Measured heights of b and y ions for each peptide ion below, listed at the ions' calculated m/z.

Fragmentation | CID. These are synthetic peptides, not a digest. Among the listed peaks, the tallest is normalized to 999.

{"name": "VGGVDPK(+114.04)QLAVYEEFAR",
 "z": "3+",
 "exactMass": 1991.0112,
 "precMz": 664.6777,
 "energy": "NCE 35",
 "mzs": [1178.653, 1097.563, 1079.584, 1008.547, 984.479, 946.979, 918.468, 913.441, 909.457, 895.463, 889.957, 873.938, 840.423, 814.373, 800.404, 782.910, 767.405, 735.883, 734.383, 651.310, 613.314, 589.830, 549.285, 540.296, 525.267, 522.267, 504.777, 492.743, 457.224, 448.235, 428.214, 407.690, 393.224, 384.206, 313.187, 246.156, 214.119],
 "intensities": [50, 30, 90, 40, 190, 90, 210, 509, 130, 90, 30, 30, 140, 999, 80, 280, 110, 90, 40, 440, 50, 400, 50, 519, 20, 290, 80, 30, 60, 30, 500, 100, 140, 20, 100, 40, 40],
 "annotation": ["b11", "y9", "b10", "b9", "y8", "y16++", "y15++", "y7", "b16++", "b8", "y14++", "b15++", "y13++", "y6", "b14++", "y12++", "b7", "b13++", "y11++", "y5", "y10++", "b11++", "y9++", "b10++", "b6", "y4", "b9++", "y8++", "y7++", "b8++", "b5", "y6++", "y3", "b7++", "b4", "y2", "b3"]}

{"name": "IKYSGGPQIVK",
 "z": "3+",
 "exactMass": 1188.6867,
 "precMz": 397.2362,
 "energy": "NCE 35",
 "mzs": [944.520, 831.436, 785.452, 703.377, 698.420, 641.398, 606.325, 584.377, 549.303, 538.809, 522.298, 492.282, 487.324, 474.761, 472.764, 416.222, 405.250, 359.265, 352.192, 349.713, 321.203, 303.666, 292.692, 275.155, 246.181, 244.166, 242.186, 203.128, 147.113],
 "intensities": [40, 40, 20, 40, 60, 40, 170, 210, 80, 999, 230, 30, 100, 290, 240, 120, 50, 210, 100, 70, 190, 90, 569, 20, 110, 40, 130, 10, 300],
 "annotation": ["b9", "b8", "y8", "b7", "y7", "y6", "b6", "y5", "b5", "y10++", "b10++", "b4", "y4", "y9++", "b9++", "b8++", "b3", "y3", "b7++", "y7++", "y6++", "b6++", "y5++", "b5++", "y2", "y4++", "b2", "b3++", "y1"]}

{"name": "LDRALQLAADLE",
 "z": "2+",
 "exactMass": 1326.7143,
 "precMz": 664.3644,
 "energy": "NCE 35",
 "mzs": [1180.668, 1099.611, 1067.584, 952.557, 943.509, 881.520, 872.472, 810.483, 759.388, 697.399, 631.330, 607.822, 590.838, 569.341, 550.309, 534.296, 518.246, 476.782, 456.257, 447.209, 441.264, 385.219, 376.171, 261.145, 229.118],
 "intensities": [60, 30, 410, 390, 20, 410, 30, 310, 120, 210, 140, 270, 480, 170, 80, 999, 130, 80, 40, 130, 60, 20, 80, 100, 60],
 "annotation": ["b11", "y10", "b10", "b9", "y9", "b8", "y8", "b7", "y7", "b6", "y6", "y11++", "b11++", "b5", "y10++", "b10++", "y5", "b9++", "b4", "y4", "b8++", "b3", "y3", "y2", "b2"]}

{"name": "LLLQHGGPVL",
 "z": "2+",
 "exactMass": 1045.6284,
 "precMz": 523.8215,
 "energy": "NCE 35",
 "mzs": [933.552, 915.541, 820.468, 719.420, 707.383, 662.398, 605.377, 579.325, 468.318, 467.279, 458.274, 442.266, 410.737, 408.740, 385.245, 340.259, 331.703, 328.223, 227.175],
 "intensities": [21, 177, 437, 177, 73, 21, 62, 94, 42, 52, 999, 31, 146, 114, 10, 31, 31, 104, 156],
 "annotation": ["y9", "b9", "y8", "b7", "y7", "b6", "b5", "y6", "b4", "y9++", "b9++", "y5", "y8++", "b8++", "y4", "b3", "b6++", "y3", "b2"]}

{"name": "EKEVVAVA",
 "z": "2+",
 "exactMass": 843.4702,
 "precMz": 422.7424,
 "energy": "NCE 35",
 "mzs": [755.430, 656.361, 585.324, 486.256, 458.297, 387.187, 378.219, 359.229, 358.221, 328.684, 293.166, 260.160, 258.145, 243.632, 189.123],
 "intensities": [719, 310, 40, 20, 20, 80, 999, 70, 20, 20, 20, 60, 20, 20, 80],
 "annotation": ["b7", "b6", "b5", "b4", "y5", "b3", "b7++", "y4", "y7++", "b6++", "b5++", "y3", "b2", "b4++", "y2"]}